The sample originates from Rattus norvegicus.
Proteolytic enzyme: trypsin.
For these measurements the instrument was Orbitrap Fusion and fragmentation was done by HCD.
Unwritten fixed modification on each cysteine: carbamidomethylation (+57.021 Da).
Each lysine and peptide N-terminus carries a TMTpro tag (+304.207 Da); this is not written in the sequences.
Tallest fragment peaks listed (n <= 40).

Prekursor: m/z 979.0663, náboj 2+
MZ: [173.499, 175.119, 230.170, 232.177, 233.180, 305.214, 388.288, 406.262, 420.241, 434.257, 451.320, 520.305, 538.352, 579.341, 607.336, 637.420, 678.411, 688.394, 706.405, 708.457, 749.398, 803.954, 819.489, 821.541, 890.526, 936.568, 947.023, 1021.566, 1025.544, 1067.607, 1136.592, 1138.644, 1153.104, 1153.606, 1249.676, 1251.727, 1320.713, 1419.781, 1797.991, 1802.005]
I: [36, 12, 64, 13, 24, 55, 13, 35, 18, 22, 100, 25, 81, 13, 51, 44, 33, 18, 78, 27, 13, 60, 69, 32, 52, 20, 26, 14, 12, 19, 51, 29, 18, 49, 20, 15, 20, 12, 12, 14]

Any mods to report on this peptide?
No reportable modification.

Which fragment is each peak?
whole tag = 305.214 | b1 = 406.262 | y1 = 451.320 | b2 = 520.305 | y2 = 538.352 | a3 = 579.341 | b3 = 607.336 | y3 = 637.420 | a4 = 678.411 | b4-H2O = 688.394 | b4 = 706.405 | y4 = 708.457 | b5 = 819.489 | y5 = 821.541 | b6 = 890.526 | y6 = 936.568 | b7 = 1021.566 | y7 = 1067.607 | b8 = 1136.592 | y8 = 1138.644 | b9 = 1249.676 | y9 = 1251.727 | b10 = 1320.713 | b11 = 1419.781

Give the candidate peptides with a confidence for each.
TNSVIAMDLAVSK (high)